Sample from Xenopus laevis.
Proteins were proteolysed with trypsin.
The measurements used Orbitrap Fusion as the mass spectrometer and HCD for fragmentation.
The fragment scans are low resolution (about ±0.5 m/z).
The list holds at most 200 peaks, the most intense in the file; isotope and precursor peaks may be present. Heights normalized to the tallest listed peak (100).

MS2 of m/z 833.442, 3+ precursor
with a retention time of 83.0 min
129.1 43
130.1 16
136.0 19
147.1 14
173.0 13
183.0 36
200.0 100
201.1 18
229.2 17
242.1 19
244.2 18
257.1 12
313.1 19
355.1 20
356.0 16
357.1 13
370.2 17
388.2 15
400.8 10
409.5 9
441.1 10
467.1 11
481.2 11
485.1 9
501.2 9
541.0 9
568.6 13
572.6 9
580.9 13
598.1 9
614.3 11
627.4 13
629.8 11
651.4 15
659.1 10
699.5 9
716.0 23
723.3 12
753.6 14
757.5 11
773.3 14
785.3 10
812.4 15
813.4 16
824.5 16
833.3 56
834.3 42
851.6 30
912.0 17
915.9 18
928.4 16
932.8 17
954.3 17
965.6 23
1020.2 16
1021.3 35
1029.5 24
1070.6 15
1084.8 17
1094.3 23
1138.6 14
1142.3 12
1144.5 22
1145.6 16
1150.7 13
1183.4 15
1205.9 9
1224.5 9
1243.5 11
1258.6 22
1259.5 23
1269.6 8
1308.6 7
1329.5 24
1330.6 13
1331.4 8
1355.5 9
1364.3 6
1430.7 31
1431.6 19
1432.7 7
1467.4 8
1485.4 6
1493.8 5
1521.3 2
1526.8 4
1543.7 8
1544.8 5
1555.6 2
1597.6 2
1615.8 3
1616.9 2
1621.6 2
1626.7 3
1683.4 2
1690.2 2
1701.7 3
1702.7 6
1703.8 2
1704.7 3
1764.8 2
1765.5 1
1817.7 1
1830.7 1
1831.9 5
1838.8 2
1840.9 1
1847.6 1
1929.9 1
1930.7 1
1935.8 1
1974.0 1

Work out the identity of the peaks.
147.1 y1, 388.2 y3, 501.2 y4, 614.3 y5, 1144.5 y10, 1258.6 y11, 629.8 y11++, 1329.5 y12, 1430.7 y13, 716.0 y13++, 1543.7 y14, 851.6 y16++, 915.9 y17++, 1929.9 y18, 965.6 y18++, 1029.5 y19++, 200.0 b2, 313.1 b3, 441.1 b4, 129.1 y1-H2O, 370.2 y3-H2O, 1070.6 y9-NH3, 1526.8 y14-NH3, 183.0 b2-NH3, 651.4 b6-NH3, 1145.6 y10 iso1, 1330.6 y12 iso1, 1431.6 y13 iso1, 1544.8 y14 iso1, 1930.7 y18 iso1

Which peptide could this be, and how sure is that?
* AQLQQVESALTANGENDDLLKLK | near certain